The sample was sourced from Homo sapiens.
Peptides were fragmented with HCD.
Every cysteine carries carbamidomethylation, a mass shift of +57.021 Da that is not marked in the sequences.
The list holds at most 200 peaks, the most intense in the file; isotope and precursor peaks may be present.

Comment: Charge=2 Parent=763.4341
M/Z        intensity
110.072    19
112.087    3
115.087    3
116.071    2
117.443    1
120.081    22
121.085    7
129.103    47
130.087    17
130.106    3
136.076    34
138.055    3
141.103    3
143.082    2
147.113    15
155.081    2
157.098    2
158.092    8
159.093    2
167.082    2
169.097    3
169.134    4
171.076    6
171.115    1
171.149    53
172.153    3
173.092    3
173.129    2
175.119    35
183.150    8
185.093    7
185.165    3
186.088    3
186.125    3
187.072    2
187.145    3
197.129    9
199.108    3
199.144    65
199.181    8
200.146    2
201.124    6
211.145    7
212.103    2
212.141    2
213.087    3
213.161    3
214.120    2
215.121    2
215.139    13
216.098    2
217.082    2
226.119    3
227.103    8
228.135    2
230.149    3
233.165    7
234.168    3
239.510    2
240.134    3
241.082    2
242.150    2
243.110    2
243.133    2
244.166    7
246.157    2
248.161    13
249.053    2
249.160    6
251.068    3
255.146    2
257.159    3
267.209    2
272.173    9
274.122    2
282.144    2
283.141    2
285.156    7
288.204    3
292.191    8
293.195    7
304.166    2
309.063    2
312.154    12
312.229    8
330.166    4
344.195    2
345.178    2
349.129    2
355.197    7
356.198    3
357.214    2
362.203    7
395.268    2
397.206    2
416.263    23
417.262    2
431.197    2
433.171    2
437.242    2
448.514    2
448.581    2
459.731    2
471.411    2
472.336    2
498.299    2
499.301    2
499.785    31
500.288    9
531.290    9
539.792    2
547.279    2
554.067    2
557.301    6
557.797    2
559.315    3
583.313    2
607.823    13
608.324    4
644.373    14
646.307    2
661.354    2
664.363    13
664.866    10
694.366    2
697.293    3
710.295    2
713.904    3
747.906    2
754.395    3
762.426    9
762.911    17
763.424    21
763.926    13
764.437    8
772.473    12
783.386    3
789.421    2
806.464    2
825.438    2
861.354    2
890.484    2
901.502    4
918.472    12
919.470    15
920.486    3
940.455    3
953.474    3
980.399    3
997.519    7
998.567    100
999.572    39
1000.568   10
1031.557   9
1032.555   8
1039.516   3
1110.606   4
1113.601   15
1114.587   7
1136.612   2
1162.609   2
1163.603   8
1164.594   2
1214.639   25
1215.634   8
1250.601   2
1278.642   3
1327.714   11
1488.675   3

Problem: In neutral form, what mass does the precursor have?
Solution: 1524.854 Da, where the mass equals 2 times (m/z − 1.00728).

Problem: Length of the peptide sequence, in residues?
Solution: Number of residues: 13.

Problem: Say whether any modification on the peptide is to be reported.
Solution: No reportable modification.

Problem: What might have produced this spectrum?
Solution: VVITDPEKLDQIR 0.99

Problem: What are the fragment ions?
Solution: 998.57: y8; 199.14: b2; 171.15: a2; 999.57: y8 M+1; 175.12: y1; 499.79: y8++; 1214.64: y10; 416.26: y3; 1113.60: y9; 644.37: y5; 664.36: y11++; 215.14: int IT; 607.82: y10++; 772.47: y6; 312.15: int ITD-H2O; 1327.71: y11; 1000.57: y8 M+2; 664.87: y11++ M+1; 197.13: int IT-H2O; 531.29: y4; 500.29: y8++ M+1; 312.23: b3; 1215.63: y10 M+1; 158.09: y1-NH3; 227.10: int PE; 355.20: int PEK; 185.09: int DP-CO; 557.30: y9++; 330.17: int ITD; 608.32: y10++ M+1; 1110.61: b10; 187.15: int IT-CO; 754.40: b7; 199.11: int PE-CO; 172.15: a2 M+1; 713.90: y12++; 112.09: imm. R-NH3; 185.17: int VI-CO; 213.09: int DP; 288.20: y2; 356.20: int PEK M+1; 213.16: int VI; 498.30: b9++; 583.31: int PEKLD; 557.80: y9++ M+1; 242.15: int QI; 395.27: b4-H2O; 357.21: int KLD; 200.15: b2 M+1; 217.08: int TD

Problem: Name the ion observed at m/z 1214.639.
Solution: The signal at m/z 1214.639 is annotated y10: the last 10 residues (TDPEKLDQIR), charge 1+.

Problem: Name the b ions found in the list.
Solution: b2, b3, b7, b9 and b10.

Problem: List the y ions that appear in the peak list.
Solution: y1, y2, y3, y4, y5, y6, y8, y9, y10, y11 and y12.